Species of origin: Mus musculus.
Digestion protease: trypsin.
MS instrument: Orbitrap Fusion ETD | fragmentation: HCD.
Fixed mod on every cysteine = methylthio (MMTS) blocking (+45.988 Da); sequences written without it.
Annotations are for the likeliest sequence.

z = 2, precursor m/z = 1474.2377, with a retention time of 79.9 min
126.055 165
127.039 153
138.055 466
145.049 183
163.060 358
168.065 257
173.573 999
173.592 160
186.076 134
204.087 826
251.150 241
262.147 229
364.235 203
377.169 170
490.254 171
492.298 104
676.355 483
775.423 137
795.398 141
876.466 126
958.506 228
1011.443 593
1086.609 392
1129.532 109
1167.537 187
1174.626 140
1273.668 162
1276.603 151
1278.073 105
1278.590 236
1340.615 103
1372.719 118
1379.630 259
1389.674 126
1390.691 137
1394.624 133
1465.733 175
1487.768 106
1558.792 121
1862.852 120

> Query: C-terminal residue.
Lysine, symbol K.

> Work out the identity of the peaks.
* 251.150 = b2
* 364.235 = b3
* 377.169 = y3
* 490.254 = y4
* 492.298 = b4
* 676.355 = y6
* 775.423 = y7
* 795.398 = b7
* 876.466 = y8
* 1086.609 = y10
* 1129.532 = b10
* 1276.603 = b11
* 1389.674 = b12
* 1465.733 = parent-NH3^2
* 1487.768 = y14
* 1558.792 = y15

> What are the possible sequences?
* LHLQSTDYGNFLANEASPLTVSVIDDK (99%)

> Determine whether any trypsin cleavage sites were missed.
No, none.

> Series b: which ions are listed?
b2, b3, b4, b7, b10, b11 and b12.

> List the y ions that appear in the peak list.
y3, y4, y6, y7, y8, y10, y14 and y15.